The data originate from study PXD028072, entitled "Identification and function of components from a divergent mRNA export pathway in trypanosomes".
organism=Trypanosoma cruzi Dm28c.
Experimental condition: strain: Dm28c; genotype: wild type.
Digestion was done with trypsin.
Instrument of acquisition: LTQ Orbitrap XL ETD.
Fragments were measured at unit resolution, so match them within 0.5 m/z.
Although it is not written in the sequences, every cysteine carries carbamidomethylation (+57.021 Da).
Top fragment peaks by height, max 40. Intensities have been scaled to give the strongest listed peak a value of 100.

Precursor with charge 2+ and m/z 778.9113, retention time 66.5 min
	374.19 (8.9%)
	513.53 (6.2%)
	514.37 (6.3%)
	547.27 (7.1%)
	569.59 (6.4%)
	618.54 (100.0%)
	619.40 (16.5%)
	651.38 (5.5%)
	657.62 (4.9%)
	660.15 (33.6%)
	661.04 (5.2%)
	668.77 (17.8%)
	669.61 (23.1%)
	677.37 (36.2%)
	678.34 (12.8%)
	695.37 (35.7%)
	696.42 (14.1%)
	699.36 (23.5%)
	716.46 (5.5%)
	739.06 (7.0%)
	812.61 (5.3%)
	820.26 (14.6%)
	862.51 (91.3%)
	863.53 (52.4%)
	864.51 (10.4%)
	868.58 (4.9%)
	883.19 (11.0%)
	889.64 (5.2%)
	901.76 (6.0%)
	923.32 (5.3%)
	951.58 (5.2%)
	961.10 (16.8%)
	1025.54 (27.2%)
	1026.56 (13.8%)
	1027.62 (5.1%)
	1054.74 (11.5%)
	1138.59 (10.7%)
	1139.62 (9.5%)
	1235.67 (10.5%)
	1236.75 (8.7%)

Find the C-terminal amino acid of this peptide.
It is lysine (K).

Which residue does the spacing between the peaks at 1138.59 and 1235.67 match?
The peaks are 97.08 apart, matching proline (P) with residue mass 97.05.

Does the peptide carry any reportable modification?
No, none.

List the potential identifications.
GYTPLYPPFFLNK
Match probability: 0.99

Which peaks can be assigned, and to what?
374.19: y3, 862.51: y7, 1025.54: y8, 513.53: y8²⁺, 1138.59: y9, 1235.67: y10, 618.54: y10²⁺, 668.77: y11²⁺, 695.37: b6, 889.64: b8, 651.38: y5-NH3, 514.37: b5-H2O, 677.37: b6-H2O, 678.34: b6-H2O iso1, 696.42: b6 iso1, 863.53: y7 iso1, 1026.56: y8 iso1, 1139.62: y9 iso1, 1236.75: y10 iso1

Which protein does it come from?
serine--tRNA ligase (TCDM_00585, V5DSV1), residues 221 to 233.

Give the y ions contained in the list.
y3, y7, y8, y9, y10 and y11.

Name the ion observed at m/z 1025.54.
m/z 1025.54 is y8: the last 8 residues (YPPFFLNK), charge 1+.

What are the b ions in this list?
b6 and b8.